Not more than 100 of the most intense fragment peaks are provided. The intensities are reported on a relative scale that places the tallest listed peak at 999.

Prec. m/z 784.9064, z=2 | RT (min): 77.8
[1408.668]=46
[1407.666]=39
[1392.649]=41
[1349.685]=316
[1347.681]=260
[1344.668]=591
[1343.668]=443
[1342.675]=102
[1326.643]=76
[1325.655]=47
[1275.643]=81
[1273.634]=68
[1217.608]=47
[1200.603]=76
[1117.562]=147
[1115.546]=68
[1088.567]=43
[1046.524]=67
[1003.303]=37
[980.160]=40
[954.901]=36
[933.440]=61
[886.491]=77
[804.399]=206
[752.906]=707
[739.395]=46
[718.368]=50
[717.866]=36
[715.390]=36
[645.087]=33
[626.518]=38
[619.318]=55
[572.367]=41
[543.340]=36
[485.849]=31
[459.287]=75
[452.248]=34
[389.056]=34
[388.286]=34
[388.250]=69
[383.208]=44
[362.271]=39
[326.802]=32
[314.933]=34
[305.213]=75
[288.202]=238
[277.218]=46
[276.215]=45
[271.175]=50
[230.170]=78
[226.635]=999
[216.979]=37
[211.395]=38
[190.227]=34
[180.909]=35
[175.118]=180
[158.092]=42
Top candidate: [TMTpro]-M[Oxidation]ALEGQMAELR (near certain)
Modifications: a TMTpro tag on the N-terminus and oxidation on M1 | Formula: C59[13C]7H114N16[15N]2O21S2 | Precursor mass error: -2.6 ppm | Backbone bonds with an ion: 7 of 10
Annotated peaks:
precursor-64(2+)	752.906
y2	288.202
y7	804.399
y1	175.118
y10	1117.562
b6-64	886.491
b2-64	459.287
intact tag	305.213
y9	1046.524
y8	933.440
y5	619.318
y2-17	271.175
b9-64	1217.608
b8-64	1088.567
y1-17	158.092
b3-64	572.367
b1	452.248

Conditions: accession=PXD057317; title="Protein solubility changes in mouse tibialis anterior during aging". Taxon: Mus musculus. Sample conditions: material: tibialis anterior muscle; fraction: 54. Protease for the digest: trypsin. These are HCD spectra acquired on Orbitrap Exploris 480.